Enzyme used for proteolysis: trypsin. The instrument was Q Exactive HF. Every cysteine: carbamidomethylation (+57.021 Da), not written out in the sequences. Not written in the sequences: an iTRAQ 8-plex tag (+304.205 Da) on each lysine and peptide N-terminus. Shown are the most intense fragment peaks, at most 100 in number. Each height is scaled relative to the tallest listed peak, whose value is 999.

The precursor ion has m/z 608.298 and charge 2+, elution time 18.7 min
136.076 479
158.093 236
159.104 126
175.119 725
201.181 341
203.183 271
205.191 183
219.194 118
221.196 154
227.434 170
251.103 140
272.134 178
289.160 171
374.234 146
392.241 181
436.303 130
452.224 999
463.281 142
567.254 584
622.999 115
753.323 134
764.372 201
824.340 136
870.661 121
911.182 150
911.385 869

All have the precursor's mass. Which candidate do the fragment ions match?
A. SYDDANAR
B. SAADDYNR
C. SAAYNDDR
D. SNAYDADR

Choice B (SAADDYNR). Totals of matched b and y ions: 3 for A, 9 for B, 5 for C and 3 for D.

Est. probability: 0.99
Peak assignments: {"imm. Y": 136.076, "y1-NH3": 158.093, "y1": 175.119, "y2-NH3": 272.134, "y2": 289.160, "b1": 392.241, "y3": 452.224, "b2": 463.281, "y4": 567.254, "y6": 753.323, "b5": 764.372, "y7": 824.340}